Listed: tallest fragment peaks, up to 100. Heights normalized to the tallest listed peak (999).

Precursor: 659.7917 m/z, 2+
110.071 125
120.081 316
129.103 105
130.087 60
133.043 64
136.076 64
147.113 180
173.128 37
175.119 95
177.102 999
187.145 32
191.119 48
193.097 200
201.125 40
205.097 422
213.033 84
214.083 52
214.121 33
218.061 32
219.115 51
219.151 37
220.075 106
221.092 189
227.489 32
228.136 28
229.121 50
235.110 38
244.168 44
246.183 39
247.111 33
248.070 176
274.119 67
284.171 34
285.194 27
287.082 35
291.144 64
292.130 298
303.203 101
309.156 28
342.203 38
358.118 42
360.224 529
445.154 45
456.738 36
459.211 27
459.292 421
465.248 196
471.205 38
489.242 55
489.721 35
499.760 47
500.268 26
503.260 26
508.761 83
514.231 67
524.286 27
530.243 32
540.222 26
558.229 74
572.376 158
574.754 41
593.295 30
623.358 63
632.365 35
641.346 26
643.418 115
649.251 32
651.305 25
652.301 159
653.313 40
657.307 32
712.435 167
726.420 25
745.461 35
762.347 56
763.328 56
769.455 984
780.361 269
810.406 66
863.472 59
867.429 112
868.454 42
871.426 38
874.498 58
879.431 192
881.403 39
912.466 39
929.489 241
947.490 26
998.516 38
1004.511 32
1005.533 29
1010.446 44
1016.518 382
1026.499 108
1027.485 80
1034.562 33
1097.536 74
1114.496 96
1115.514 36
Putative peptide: GFSC[Carbamidomethyl]GS[Phospho]AIVGGVK
Estimated confidence: 0.99
Modifications: carbamidomethylation on C4 and phosphorylation on S6
Molecular formula: C53H88N15O20PS
Calculated monoisotopic mass: 1317.5788 Da
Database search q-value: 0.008
From protein: KRT4 protein (KRT4, A4IFP2)
Organism: Bos taurus
Precursor neutral mass: 1317.569 Da
Residues the ladder does not order: G1-F2
Ion assignments: 120.081 immonium F; 129.103 y(1)-H2O; 130.087 y(1)-NH3; 133.043 immonium C(cam); 147.113 y(1); 177.102 a(2); 205.097 b(2); 218.061 internal-C[Carbamidomethyl]G; 220.075 internal-SC[Carbamidomethyl]-CO; 235.110 internal-FS; 246.183 y(2); 248.070 internal-SC[Carbamidomethyl]; 274.119 b(3)-H2O; 285.194 y(3)-H2O; 292.130 b(3); 303.203 y(3); 360.224 y(4); 459.292 y(5); 465.248 y(10)-H3PO4++; 508.761 y(11)-H3PO4++; 514.231 y(10)++; 572.376 y(6); 643.418 y(7); 712.435 y(8)-H3PO4; 769.455 y(9)-H3PO4; 810.406 y(8); 867.429 y(9); 929.489 y(10)-H3PO4; 1010.446 y(10)-NH3; 1016.518 y(11)-H3PO4; 1114.496 y(11)

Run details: Organism(s): Bos taurus. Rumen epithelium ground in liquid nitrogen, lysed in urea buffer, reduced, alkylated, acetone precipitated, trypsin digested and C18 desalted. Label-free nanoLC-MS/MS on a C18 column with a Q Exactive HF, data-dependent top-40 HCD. The sample: strain: Holstein; material: rumen epithelium. Proteins were digested with trypsin. Instrument used: Q Exactive HF. Fragmentation used: HCD.